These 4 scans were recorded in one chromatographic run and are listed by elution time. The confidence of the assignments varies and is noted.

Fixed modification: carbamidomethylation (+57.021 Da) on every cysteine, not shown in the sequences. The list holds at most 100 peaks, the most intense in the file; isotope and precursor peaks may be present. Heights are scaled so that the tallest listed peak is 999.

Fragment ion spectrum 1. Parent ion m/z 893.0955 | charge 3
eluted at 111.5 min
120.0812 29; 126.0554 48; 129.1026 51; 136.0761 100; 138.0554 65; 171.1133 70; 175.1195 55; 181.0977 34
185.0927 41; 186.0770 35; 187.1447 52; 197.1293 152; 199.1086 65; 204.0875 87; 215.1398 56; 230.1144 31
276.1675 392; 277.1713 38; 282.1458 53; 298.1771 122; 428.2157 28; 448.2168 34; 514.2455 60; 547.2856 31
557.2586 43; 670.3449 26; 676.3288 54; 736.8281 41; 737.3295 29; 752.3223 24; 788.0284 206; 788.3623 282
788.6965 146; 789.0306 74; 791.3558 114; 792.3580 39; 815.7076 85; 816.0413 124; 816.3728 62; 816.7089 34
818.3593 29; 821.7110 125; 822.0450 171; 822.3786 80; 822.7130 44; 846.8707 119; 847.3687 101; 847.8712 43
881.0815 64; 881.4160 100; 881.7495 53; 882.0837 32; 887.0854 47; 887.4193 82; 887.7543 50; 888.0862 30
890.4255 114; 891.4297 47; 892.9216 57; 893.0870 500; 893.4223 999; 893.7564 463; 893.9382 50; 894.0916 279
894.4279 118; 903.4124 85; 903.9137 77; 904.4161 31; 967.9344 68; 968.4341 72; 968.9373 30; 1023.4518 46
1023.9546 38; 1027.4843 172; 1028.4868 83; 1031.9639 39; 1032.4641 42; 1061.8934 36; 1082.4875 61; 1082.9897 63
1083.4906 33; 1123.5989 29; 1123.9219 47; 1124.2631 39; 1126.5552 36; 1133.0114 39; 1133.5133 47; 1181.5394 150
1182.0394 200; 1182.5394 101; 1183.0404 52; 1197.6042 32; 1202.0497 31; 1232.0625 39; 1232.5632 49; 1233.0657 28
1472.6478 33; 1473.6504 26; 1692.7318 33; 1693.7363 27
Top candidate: LTTPTTQELGYCDAVHVDEVGDTR
Chance of being right: 99%
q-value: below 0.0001
Neutral mass: 2676.265 Da
Fragment matches: y1+ at 175.1195, y2+ at 276.1675, y4+ at 448.2168, y5+ at 547.2856, y6+ at 676.3288, y7+ at 791.3558, y8+ at 890.4255, y9+ at 1027.4843, y9++ at 514.2455, y10+ at 1126.5552, y13+ at 1472.6478, y13++ at 736.8281, y14++ at 818.3593, y15+ at 1692.7318, y15++ at 846.8707, y16++ at 903.4124, y17++ at 967.9344, y18++ at 1031.9639, y19++ at 1082.4875, y20++ at 1133.0114, y21++ at 1181.5394, y21+++ at 788.0284, y22++ at 1232.0625, y22+++ at 821.7110, b2+ at 215.1398, y18-NH3++ at 1023.4518, b2-H2O+ at 197.1293, b3-H2O+ at 298.1771, a2+ at 187.1447, prec-H2O+++ at 887.0854, prec+++ at 893.0870, internal LG at 171.1133, internal TP-H2O at 181.0977, internal TP at 199.1086, internal TQ at 230.1144, internal PTTQ at 428.2157, internal PTTQE at 557.2586, internal PTTQEL at 670.3449, imm(Y) at 136.0761, y2+ M+1 at 277.1713, y13++ M+1 at 737.3295, y21+++ M+1 at 788.3623, y21+++ M+2 at 788.6965, y21+++ M+3 at 789.0306, y7+ M+1 at 792.3580, y22+++ M+1 at 822.0450, y22+++ M+2 at 822.3786, y22+++ M+3 at 822.7130, y15++ M+1 at 847.3687, y15++ M+2 at 847.8712, prec-H2O+++ M+1 at 887.4193, prec-H2O+++ M+2 at 887.7543, prec-H2O+++ M+3 at 888.0862, y8+ M+1 at 891.4297, prec+++ M+1 at 893.4223, prec+++ M+2 at 893.7564, prec+++ M+3 at 894.0916, y16++ M+1 at 903.9137, y16++ M+2 at 904.4161, y17++ M+1 at 968.4341, y17++ M+2 at 968.9373, y18-NH3++ M+1 at 1023.9546, y9+ M+1 at 1028.4868, y18++ M+1 at 1032.4641, y19++ M+1 at 1082.9897, y19++ M+2 at 1083.4906, y20++ M+1 at 1133.5133, y21++ M+1 at 1182.0394, y21++ M+2 at 1182.5394, y21++ M+3 at 1183.0404, y22++ M+1 at 1232.5632, y22++ M+2 at 1233.0657, y13+ M+1 at 1473.6504, y15+ M+1 at 1693.7363

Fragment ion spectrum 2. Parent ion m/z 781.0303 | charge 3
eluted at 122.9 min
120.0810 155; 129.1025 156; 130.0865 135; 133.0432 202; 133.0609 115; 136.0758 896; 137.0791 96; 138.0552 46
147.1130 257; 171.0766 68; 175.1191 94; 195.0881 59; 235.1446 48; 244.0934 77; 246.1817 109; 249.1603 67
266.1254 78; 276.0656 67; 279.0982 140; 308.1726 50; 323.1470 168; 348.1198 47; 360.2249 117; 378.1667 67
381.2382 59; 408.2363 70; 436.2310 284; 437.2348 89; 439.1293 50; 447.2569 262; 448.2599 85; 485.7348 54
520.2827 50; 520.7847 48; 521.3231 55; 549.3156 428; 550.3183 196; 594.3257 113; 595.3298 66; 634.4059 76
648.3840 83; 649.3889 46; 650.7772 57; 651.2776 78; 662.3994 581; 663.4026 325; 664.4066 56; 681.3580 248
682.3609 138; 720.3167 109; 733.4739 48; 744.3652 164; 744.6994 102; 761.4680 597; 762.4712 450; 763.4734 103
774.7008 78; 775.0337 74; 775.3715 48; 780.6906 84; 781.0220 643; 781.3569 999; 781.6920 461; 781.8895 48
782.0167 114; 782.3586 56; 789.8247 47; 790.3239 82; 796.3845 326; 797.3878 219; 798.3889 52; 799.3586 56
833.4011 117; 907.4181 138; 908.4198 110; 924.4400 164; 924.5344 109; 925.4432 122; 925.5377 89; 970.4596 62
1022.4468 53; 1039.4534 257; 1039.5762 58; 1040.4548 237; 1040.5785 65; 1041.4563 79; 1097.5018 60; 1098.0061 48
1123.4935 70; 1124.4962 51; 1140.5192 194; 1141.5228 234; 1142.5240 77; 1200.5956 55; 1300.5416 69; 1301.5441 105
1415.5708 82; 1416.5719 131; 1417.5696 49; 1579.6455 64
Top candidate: IYCGHISYEFTHLESEAER
Chance of being right: 98%
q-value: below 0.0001
Neutral mass: 2340.069 Da
Fragment matches: y1+ at 175.1191, y6+ at 720.3167, y7+ at 833.4011, y8+ at 970.4596, y8++ at 485.7348, y13++ at 799.3586, y15++ at 924.4400, b9+ at 1123.4935, a2+ at 249.1603, prec+++ at 781.0220, imm(F) at 120.0810, imm(C(cam)) at 133.0432, imm(Y) at 136.0758, imm(Y) M+1 at 137.0791, prec+++ M+1 at 781.3569, prec+++ M+2 at 781.6920, b9+ M+1 at 1124.4962
Probably co-isolated: GAHGIIIVYDCTDQDSFSNVK, charge 3, m/z 780.38; its peaks: y1+ at 147.1130, y2+ at 246.1817, b3+ at 266.1254, b4+ at 323.1470, y3+ at 360.2249, b5+ at 436.2310, y4+ at 447.2569, b6+ at 549.3156, y5+ at 594.3257, b7+ at 662.3994, y6+ at 681.3580, b8+ at 761.4680, y7+ at 796.3845, b9+ at 924.5344, y10+ at 1140.5192, y11+ at 1300.5416, y12+ at 1415.5708

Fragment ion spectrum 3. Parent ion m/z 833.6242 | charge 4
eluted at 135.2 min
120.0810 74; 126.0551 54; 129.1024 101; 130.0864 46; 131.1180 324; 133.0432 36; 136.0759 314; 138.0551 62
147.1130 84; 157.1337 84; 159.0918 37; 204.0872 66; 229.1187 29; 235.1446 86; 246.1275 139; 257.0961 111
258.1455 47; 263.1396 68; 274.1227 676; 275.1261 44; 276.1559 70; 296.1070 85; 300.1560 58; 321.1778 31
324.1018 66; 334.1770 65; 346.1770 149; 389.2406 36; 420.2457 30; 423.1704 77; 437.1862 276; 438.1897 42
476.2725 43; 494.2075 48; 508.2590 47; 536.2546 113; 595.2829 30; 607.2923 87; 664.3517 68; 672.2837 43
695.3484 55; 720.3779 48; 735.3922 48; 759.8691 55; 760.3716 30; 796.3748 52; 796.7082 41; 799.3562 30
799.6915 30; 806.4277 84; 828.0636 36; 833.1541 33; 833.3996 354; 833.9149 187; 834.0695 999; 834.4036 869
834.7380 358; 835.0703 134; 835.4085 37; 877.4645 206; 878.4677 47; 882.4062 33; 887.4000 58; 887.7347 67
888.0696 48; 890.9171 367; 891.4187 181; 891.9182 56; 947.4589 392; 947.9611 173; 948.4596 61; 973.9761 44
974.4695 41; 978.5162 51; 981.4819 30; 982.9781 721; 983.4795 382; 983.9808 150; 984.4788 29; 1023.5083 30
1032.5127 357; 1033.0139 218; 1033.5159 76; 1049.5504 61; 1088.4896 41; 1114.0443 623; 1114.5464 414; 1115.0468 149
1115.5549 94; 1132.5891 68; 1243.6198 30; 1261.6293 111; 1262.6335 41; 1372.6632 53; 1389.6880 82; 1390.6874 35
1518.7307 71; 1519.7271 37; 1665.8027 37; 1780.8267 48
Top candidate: ENLDAEPEDDDQNEENRLEEAEEVVVSSK
Chance of being right: 90%
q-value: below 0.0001
Neutral mass: 3330.468 Da
Fragment matches: y1+ at 147.1130, y3+ at 321.1778, y4+ at 420.2457, y23+++ at 887.4000, b6+ at 672.2837, y1-H2O+ at 129.1024, y1-NH3+ at 130.0864, y23+++ M+1 at 887.7347, y23+++ M+2 at 888.0696

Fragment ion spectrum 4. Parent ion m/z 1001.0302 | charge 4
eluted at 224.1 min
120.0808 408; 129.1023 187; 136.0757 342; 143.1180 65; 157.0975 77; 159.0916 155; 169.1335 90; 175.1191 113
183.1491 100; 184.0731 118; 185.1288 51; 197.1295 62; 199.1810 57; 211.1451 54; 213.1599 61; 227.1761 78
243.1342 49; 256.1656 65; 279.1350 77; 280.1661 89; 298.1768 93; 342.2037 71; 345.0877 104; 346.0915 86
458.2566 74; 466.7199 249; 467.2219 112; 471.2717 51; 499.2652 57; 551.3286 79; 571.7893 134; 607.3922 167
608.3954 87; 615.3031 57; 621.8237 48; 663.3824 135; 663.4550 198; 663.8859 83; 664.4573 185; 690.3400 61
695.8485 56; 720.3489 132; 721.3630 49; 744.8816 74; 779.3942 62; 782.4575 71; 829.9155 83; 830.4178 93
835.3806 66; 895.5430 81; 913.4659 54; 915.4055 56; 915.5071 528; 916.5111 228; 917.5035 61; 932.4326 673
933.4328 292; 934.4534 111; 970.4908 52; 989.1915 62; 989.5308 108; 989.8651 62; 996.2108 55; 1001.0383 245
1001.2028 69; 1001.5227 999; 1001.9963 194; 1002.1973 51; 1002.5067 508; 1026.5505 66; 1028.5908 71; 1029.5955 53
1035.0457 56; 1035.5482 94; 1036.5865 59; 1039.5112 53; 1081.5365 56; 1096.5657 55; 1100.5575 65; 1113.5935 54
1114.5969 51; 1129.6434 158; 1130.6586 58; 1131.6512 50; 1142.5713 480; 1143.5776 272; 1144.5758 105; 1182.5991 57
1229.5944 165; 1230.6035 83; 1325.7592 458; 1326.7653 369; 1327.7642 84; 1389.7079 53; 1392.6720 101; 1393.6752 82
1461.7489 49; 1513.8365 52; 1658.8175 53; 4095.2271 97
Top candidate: GVVGWALVLSSLAAWIYM[+15.9949]AMKVFVYSPIPDSLSEER
Chance of being right: 45%
Competing matches: GVVGWALVLSSLAAWIYMAM[+15.9949]KVFVYSPIPDSLSEER [35%]
The fragments leave the site open.
Neutral mass: 4000.092 Da
Fragment matches (top candidate): y1+ at 175.1191, y6+ at 720.3489, y7+ at 835.3806, y8+ at 932.4326, y8++ at 466.7199, y10+ at 1142.5713, y10++ at 571.7893, y11+ at 1229.5944, y11++ at 615.3031, y12+ at 1392.6720, b2+ at 157.0975, b3+ at 256.1656, b5+ at 499.2652, b8+ at 782.4575, b9+ at 895.5430, y8-NH3+ at 915.4055, a2+ at 129.1023, a5+ at 471.2717, internal SPI-H2O at 280.1661, internal SPI at 298.1768, imm(F) at 120.0808, imm(Y) at 136.0757, imm(W) at 159.0916, y8++ M+1 at 467.2219, y8+ M+1 at 933.4328, y10+ M+1 at 1143.5776, y10+ M+2 at 1144.5758, y11+ M+1 at 1230.6035, y12+ M+1 at 1393.6752

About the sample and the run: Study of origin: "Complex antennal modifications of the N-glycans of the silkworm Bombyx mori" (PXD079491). The specimen is from Bombyx mori. The study characterises the N-glycome and N-glycoproteome of the silkworm Bombyx mori larvae and pupae, including virus-susceptible and virus-resistant strains, and finds glucuronylated and phosphorylcholine-modified glycans. The deposited run is a HILIC-enriched tryptic glycopeptide sample used to identify which proteins carry these glycans. Conditions of this sample: extract: HILIC glycopeptide enrichment, trypsin in-solution digest. Protease used: trypsin. The measurements used Q Exactive HF as the mass spectrometer and HCD for fragmentation.